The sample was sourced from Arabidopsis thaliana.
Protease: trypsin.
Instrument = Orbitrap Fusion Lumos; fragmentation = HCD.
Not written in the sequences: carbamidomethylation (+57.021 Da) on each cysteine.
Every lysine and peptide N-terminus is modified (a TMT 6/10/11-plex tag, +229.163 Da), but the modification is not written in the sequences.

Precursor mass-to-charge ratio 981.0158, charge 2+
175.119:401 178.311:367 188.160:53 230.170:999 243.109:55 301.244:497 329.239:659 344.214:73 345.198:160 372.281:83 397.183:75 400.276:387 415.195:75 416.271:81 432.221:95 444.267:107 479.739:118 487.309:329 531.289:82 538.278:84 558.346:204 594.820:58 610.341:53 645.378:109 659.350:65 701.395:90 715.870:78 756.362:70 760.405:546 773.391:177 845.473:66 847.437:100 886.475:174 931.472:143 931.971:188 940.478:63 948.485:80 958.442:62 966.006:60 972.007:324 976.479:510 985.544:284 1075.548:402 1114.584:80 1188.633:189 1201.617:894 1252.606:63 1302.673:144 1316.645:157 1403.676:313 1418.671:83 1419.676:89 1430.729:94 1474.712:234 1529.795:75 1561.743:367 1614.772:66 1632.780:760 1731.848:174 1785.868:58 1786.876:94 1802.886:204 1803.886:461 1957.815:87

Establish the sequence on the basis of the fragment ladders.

Neutral precursor mass: 1960.017 Da, from m/z 981.0158 at charge 2+.

y ions in order from the C-terminus, measured from water plus a proton (19.018):
y1 175.119: +156.101 = R
y3 432.221: +257.102 = perhaps A + W, or C(+57.02) + P, or E + Q (order unknown)
y4 531.289: +99.068 = V
y5 659.350: +128.061 = Q
y6 773.391: +114.041 = N
y7 886.475: +113.084 = L/I
y8 985.544: +99.069 = V
y9 1114.584: +129.040 = E
y10 1201.617: +87.033 = S
y11 1316.645: +115.028 = D
y12 1403.676: +87.031 = S
y13 1474.712: +71.036 = A
y14 1561.743: +87.031 = S
y15 1632.780: +71.037 = A
End of the y ladder to MH+: 328.24 = V with the terminal +229.16

Start at 1.007 (a proton) and follow the b series from the N-terminus:
b1 329.239: +328.232 = V with the terminal +229.16
b2 400.276: +71.037 = A
b3 487.309: +87.033 = S
b4 558.346: +71.037 = A
b5 645.378: +87.032 = S
b6 760.405: +115.027 = D
b7 847.437: +87.032 = S
b8 976.479: +129.042 = E
b9 1075.548: +99.069 = V
b10 1188.633: +113.085 = L/I
b11 1302.673: +114.040 = N
b12 1430.729: +128.056 = Q
b13 1529.795: +99.066 = V
Last b ion to whole peptide (MH+, less water): 413.22 = an unassigned stretch

Reading, N- to C-terminus: VASASDSEVLNQV{257.102}R (unresolved stretches are given as masses). L stands for leucine or isoleucine, which have the same mass.

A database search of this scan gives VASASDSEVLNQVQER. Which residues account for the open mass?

QE weighs 257.101, for the gap of 257.102.
Total: 1960.006 Da calculated, 1960.017 Da from the precursor.

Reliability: 99%
Peak identities: y1 at 175.119, tag ion at 230.170, int(NQ) at 243.109, a1 at 301.244, b1 at 329.239, a2 at 372.281, b2 at 400.276, y3-NH3 at 415.195, y3 at 432.221, b3 at 487.309, y4 at 531.289, b4 at 558.346, b5 at 645.378, y5 at 659.350, y6-NH3 at 756.362, b6 at 760.405, y6 at 773.391, b7 at 847.437, y7 at 886.475, a8 at 948.485, precursor-H2O++ at 972.007, b8 at 976.479, y8 at 985.544, b9 at 1075.548, y9 at 1114.584, b10 at 1188.633, y10 at 1201.617, b11 at 1302.673, y11 at 1316.645, y12 at 1403.676, b12 at 1430.729, y13 at 1474.712, b13 at 1529.795, y14 at 1561.743, y15-H2O at 1614.772, y15 at 1632.780